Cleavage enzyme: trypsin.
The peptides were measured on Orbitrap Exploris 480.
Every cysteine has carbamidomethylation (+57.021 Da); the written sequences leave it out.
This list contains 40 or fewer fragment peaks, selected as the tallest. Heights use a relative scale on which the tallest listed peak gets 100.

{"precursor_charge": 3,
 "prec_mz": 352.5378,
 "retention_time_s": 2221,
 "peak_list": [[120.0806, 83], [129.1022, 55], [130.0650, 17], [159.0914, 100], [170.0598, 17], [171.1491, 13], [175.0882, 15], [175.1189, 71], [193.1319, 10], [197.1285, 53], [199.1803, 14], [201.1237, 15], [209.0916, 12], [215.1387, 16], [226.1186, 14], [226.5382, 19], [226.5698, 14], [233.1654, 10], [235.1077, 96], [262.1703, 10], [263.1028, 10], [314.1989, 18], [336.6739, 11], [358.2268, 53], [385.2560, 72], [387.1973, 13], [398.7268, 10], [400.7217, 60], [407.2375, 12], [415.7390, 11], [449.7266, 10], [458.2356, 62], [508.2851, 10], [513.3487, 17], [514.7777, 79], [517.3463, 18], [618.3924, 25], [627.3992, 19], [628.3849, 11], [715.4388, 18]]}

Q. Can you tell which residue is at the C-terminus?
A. Residue: arginine (R).

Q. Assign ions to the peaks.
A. 175.1189 [y1], 385.2560 [y3], 193.1319 [y3²⁺], 513.3487 [y4], 627.3992 [y5], 314.1989 [y5²⁺], 407.2375 [y6²⁺], 398.7268 [y6-NH3²⁺], 215.1387 [a2], 159.0914 [Imm-W]

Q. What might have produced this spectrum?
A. ELWNKPLR
Reliability: firm, 99%

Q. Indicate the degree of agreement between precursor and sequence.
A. With a calculated m/z of 352.5381, the error comes to -0.8 ppm.